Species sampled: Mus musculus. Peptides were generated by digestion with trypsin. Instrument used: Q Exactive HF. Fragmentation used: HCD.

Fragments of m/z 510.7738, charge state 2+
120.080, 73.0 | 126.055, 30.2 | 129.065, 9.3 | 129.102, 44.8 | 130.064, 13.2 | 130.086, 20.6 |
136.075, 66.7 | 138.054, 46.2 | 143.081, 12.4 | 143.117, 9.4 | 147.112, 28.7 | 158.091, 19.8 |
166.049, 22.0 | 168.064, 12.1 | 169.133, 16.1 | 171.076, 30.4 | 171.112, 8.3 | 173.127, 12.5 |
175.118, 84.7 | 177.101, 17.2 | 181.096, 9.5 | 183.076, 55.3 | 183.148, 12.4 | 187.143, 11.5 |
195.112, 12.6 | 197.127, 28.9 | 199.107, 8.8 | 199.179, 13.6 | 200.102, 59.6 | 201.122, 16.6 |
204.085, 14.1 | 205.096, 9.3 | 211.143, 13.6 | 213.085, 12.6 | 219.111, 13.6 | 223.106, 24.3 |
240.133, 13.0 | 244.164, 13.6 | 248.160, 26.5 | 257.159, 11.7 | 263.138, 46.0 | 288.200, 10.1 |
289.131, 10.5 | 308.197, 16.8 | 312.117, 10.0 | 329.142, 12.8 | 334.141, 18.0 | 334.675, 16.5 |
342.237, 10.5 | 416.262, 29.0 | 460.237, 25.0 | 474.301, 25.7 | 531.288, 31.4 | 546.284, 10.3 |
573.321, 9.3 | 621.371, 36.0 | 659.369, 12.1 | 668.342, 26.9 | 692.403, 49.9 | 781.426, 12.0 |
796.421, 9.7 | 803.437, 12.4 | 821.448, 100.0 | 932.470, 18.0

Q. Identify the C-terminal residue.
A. Arginine (R)

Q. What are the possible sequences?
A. AQEAFSLVR
Assignment confidence: 0.99
Also possible: none

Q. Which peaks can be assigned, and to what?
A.
120.08 immonium F
158.09 y1-NH3
175.12 y1
183.08 b2-NH3
200.10 b2
257.16 y2-NH3
312.12 b3-NH3
329.14 b3
474.30 y4
621.37 y5
692.40 y6
803.44 y7-H2O
821.45 y7

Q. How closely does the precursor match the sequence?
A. A theoretical m/z of 510.7773 puts the error at -6.8 ppm.

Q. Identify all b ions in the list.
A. b2 and b3.

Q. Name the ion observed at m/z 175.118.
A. m/z 175.118 corresponds to y1, i.e. the last residue (R), charge 1+.

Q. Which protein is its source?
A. NACHT, LRR and PYD domains-containing protein 4F (Nlrp4f, Q66X05), residues 319 to 327 (not unique: other genes encoding it, 1).